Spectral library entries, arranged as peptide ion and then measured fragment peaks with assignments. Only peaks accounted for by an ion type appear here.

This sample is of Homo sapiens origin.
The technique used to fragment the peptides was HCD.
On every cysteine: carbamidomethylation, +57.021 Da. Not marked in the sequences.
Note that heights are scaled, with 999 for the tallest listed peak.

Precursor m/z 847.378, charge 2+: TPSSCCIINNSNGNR
(133.044, 105) immonium C(cam)
(171.114, 348) a_2
(175.120, 153) y_1
(185.093, 77) PS internal
(199.109, 364) b_2
(268.131, 141) b_3-H2O
(286.141, 135) b_3
(346.186, 160) y_3
(355.162, 122) b_4-H2O
(373.174, 97) b_4
(432.158, 58) PSSC internal
(434.154, 58) CCI internal
(460.230, 152) y_4
(515.194, 78) b_5-H2O
(533.203, 69) b_5
(547.261, 254) y_5
(644.279, 64) y_6-NH3
(661.304, 358) y_6
(693.233, 96) b_6
(705.272, 93) PSSCCI internal
(758.322, 133) y_7-NH3
(775.349, 999) y_7
(778.327, 100) a_7
(796.853, 348) y_14^2+
(806.322, 145) b_7
(838.369, 143) precursor-H2O^2+
(838.869, 326) precursor-NH3^2+
(871.411, 117) y_8-NH3
(888.433, 812) y_8
(919.412, 92) b_8
(1001.517, 258) y_9
(1161.550, 301) y_10
(1321.582, 188) y_11
(1408.613, 208) y_12
(1495.642, 180) y_13
Match probability: 0.99

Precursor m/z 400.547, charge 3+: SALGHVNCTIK
(110.072, 297) immonium H
(129.103, 300) y_1-H2O
(130.087, 227) y_1-NH3
(131.082, 999) a_2
(133.044, 72) immonium C(cam)
(147.114, 314) y_1
(157.134, 167) AL-CO internal
(159.077, 301) b_2
(167.094, 68) GH-CO internal
(185.130, 54) AL internal
(195.089, 205) GH internal
(209.140, 45) HV-CO internal
(237.136, 52) HV internal
(260.199, 77) y_2
(275.082, 32) NC internal
(294.156, 45) GHV internal
(308.174, 191) LGH internal
(361.246, 29) y_3
(376.131, 29) NCT internal
(407.246, 30) LGHV internal
(408.199, 32) GHVN internal
(436.229, 342) y_7^2+
(464.740, 280) y_8^2+
(521.282, 221) y_4
(556.799, 53) y_10^2+
(635.322, 201) y_5
(734.391, 272) y_6
(928.471, 58) y_8
Match probability: 0.99

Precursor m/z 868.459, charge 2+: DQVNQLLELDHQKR
(175.120, 115) y_1
(244.093, 999) b_2
(343.162, 128) b_3
(568.333, 708) y_4
(683.361, 143) y_5
(697.387, 207) y_11^2+
(698.343, 147) b_6
(796.443, 241) y_6
(859.450, 170) precursor-H2O^2+
(859.954, 286) precursor-NH3^2+
(925.484, 659) y_7
(1038.571, 665) y_8
(1151.655, 185) y_9
(1393.740, 174) y_11
Match probability: 0.99

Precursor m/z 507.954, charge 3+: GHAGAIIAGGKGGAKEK
(110.071, 110) immonium H
(129.067, 28) AG internal
(129.102, 539) y_1-H2O
(130.086, 87) y_1-NH3
(147.113, 147) y_1
(167.093, 374) a_2
(186.124, 60) GK internal
(195.087, 999) b_2
(200.103, 92) AGA internal
(200.138, 27) AK internal
(242.149, 83) GAI internal
(248.116, 28) b_3-H2O
(258.145, 75) y_2-H2O
(266.125, 214) b_3
(276.155, 77) y_2
(313.186, 190) AGAI internal
(314.183, 44) AGGK internal
(355.236, 37) GAII internal
(387.726, 51) y_8^2+
(394.183, 189) b_5
(416.237, 117) y_9^2+
(451.757, 168) y_10^2+
(488.949, 200) y_16^3+
(501.951, 129) precursor-H2O^3+
(564.844, 67) y_12^2+
(589.329, 326) y_6
(600.353, 34) y_13^2+
(620.352, 169) b_7
(628.869, 215) y_14^2+
(655.879, 28) y_15-NH3^2+
(664.388, 418) y_15^2+
(691.385, 55) b_8
(717.424, 32) y_7
(748.413, 37) b_9
(774.446, 88) y_8
(805.430, 31) b_10
(831.467, 469) y_9
(884.493, 40) y_10-H2O
(902.504, 569) y_10
(1015.588, 215) y_11
Match probability: 0.99

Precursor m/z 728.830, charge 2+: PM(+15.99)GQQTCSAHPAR
(110.072, 69) immonium H
(175.119, 245) y_1
(181.097, 208) b_2-CH4SO
(217.101, 39) a_2
(245.095, 301) b_2
(246.156, 26) y_2
(343.209, 999) y_3
(366.180, 37) b_4-CH4SO
(430.178, 158) b_4
(480.269, 202) y_4
(551.302, 121) y_5
(638.336, 172) y_6
(696.824, 206) precursor-CH4SO^2+
(798.369, 176) y_7
(899.416, 289) y_8
(1027.468, 215) y_9
(1050.449, 174) b_10-CH4SO
(1114.444, 148) b_10
(1155.532, 111) y_10
(1212.558, 503) y_11
Match probability: 0.90

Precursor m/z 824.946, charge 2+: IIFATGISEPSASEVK
(120.081, 363) immonium F
(129.102, 151) y_1-H2O
(147.113, 98) y_1
(171.113, 141) GI internal
(191.118, 75) FA-CO internal
(199.181, 538) a_2
(219.111, 75) FA internal
(227.176, 481) b_2
(320.158, 116) FAT internal
(374.242, 149) b_3
(603.345, 172) b_6
(702.853, 149) y_14-H2O^2+
(717.381, 863) y_7
(846.428, 124) y_8
(933.461, 999) y_9
(1046.529, 389) y_10
(1103.570, 641) y_11
(1204.605, 355) y_12
(1275.632, 530) y_13
(1422.707, 345) y_14
Match probability: 0.99